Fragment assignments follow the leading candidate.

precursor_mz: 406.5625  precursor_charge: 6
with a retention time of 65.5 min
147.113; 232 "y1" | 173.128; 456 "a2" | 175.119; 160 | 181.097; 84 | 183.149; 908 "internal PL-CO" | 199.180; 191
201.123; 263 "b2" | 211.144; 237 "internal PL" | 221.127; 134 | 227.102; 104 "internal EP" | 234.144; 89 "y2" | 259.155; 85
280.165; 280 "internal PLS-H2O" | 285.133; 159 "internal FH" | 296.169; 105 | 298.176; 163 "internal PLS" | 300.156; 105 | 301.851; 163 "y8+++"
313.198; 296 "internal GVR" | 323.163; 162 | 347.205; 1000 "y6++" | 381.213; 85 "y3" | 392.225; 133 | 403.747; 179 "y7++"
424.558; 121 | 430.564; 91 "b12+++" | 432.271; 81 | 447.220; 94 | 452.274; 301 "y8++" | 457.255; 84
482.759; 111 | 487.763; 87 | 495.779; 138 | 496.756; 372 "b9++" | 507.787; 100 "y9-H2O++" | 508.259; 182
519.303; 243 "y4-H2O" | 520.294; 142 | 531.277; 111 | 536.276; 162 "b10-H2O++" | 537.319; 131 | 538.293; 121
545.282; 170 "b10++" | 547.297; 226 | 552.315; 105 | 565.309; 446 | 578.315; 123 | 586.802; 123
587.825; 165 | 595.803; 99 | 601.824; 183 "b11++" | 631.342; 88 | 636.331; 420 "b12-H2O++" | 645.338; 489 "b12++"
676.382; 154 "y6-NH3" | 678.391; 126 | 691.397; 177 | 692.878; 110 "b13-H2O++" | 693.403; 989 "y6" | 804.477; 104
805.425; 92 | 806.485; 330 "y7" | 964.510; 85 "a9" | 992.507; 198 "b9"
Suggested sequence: VTFHNKGAHPLSIEPIGVRFSK
Reliability: 99%
Also possible: n/a
Formula: C112H176N32O29 | Theoretical neutral mass: 2433.3281 Da | Intensity explained: 67% | Cleavages seen: 11 of 21 | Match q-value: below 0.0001 | Organism: Equus caballus | Neutral mass: 2433.331 Da | Order not fixed by the main ion series: V1-T2, F3-H9, I13-E14, G17-R19

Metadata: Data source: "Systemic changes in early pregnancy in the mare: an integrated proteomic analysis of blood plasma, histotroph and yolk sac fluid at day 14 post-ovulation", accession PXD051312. Organism(s): Equus caballus. The study examines systemic proteome changes in early equine pregnancy by comparing blood plasma from pregnant and non-pregnant Thoroughbred mares at day 14 after ovulation. Plasma results were aligned with proteomes of uterine fluid (histotroph) and conceptus yolk sac fluid from 14-day pregnant mares. Digestion protease: trypsin. Fragmentation was done with HCD.